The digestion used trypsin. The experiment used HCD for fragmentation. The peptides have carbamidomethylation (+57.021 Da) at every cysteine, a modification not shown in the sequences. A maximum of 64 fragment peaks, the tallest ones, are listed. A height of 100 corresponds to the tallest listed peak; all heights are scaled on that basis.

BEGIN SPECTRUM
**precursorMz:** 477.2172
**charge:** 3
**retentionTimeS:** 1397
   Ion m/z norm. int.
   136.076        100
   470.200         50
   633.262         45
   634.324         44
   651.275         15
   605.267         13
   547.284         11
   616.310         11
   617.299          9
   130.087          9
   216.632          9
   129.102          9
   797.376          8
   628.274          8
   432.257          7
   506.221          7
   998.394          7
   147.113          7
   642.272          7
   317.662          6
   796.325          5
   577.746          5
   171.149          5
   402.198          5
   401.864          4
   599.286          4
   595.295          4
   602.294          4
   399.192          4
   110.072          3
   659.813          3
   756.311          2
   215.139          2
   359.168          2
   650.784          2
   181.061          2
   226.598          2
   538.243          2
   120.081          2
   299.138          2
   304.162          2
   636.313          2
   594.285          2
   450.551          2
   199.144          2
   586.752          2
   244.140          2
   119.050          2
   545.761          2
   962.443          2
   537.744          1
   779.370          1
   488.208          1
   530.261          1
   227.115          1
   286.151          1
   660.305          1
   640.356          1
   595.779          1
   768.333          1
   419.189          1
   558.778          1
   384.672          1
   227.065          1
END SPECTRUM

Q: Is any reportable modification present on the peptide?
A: Yep: cyclisation to pyroglutamate on the N-terminus.

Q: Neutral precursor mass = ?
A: 1428.630 Da [(m/z − 1.00728) × 3].

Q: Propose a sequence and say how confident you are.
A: [-17.0265]-QDSRYYSDREK
Probability correct: 0.99

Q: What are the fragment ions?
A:
129.102	y1-H2O
130.087	y1-NH3
136.076	imm. Y
147.113	y1
216.632	y3++
226.598	b4-H2O++
227.065	b2
244.140	internal SR
286.151	internal RE
317.662	y5++
359.168	internal DSR
399.192	y6++
401.864	y9+++
402.198	y9+++ M+1
432.257	y3
470.200	b4
488.208	internal SDRE
530.261	y4-NH3
547.284	y4
558.778	y8++
577.746	b9++
602.294	y9++
605.267	a5
616.310	y5-H2O
617.299	y5-NH3
633.262	b5
634.324	y5
642.272	b10++
659.813	y10++
768.333	a6
779.370	y6-H2O
796.325	b6
797.376	y6
998.394	b8